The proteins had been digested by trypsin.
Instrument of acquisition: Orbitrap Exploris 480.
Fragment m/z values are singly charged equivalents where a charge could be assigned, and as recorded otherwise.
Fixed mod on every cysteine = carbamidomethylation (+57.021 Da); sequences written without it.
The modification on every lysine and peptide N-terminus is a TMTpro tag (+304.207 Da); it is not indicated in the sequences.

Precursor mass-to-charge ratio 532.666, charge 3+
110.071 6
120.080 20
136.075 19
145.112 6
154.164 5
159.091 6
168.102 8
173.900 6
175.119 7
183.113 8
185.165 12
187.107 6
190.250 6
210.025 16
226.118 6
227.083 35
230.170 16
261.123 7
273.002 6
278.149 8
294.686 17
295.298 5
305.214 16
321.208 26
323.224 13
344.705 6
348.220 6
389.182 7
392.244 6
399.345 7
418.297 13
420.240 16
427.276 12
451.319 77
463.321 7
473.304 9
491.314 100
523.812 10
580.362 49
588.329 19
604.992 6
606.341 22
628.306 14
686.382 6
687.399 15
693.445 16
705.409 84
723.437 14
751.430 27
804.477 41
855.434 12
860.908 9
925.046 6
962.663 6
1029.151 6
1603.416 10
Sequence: DVSVVVLEK 0.99
PTMs: only the fixed ones; Calculated mass: 1594.9791 Da; Intensity explained: 50%; Bonds covered: 7 of 8; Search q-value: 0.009; Measured neutral mass: 1594.976 Da
Matched peaks: 187.11 int(VS), 305.21 tag ion, 392.24 a1, 420.24 b1, 451.32 y1, 491.31 a2, 580.36 y2, 588.33 b3-H2O, 606.34 b3, 687.40 b4-H2O, 693.45 y3, 705.41 b4, 804.48 b5